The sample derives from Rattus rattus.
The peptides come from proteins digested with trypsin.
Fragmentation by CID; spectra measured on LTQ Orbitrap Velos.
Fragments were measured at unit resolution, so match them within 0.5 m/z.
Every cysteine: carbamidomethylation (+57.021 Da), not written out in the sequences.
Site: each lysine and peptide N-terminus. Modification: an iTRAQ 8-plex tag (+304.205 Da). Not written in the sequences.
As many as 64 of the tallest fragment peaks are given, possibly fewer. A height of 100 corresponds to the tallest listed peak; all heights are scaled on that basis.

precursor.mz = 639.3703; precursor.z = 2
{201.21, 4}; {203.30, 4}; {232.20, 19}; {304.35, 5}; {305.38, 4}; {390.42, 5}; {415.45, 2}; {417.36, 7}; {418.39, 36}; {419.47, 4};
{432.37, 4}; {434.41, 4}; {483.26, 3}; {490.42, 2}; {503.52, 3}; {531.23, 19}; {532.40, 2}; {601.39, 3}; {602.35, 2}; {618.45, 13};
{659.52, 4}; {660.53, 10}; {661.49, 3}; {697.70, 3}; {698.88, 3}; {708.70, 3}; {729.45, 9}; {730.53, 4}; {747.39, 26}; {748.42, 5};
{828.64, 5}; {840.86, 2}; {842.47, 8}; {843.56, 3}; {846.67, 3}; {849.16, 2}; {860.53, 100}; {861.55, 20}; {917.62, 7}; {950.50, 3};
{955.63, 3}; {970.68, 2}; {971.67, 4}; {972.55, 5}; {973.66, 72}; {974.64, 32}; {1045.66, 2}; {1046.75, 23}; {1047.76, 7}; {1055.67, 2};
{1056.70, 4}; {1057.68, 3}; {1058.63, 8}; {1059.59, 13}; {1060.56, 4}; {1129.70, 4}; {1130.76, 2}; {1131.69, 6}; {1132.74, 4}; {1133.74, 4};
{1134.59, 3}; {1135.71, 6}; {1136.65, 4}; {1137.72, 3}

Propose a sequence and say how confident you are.
ILESVAEGR
Match probability: 99%

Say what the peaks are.
232.20 -> y2, 432.37 -> y4, 531.23 -> y5, 618.45 -> y6, 747.39 -> y7, 860.53 -> y8, 418.39 -> b1, 660.53 -> b3, 846.67 -> b5, 917.62 -> b6, 1046.75 -> b7, 601.39 -> y6-NH3, 842.47 -> y8-H2O, 828.64 -> b5-H2O, 390.42 -> a1, 503.52 -> a2, 729.45 -> y7-H2O or b4-H2O, 419.47 -> b1 M+1, 532.40 -> y5 M+1, 661.49 -> b3 M+1, 748.42 -> y7 M+1, 861.55 -> y8 M+1, 1047.76 -> b7 M+1

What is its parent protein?
Probable ATP-dependent RNA helicase DDX41 (Ddx41, A6KAR2, Rattus norvegicus), residues 116 to 124 (other genes whose proteins hold it: 1).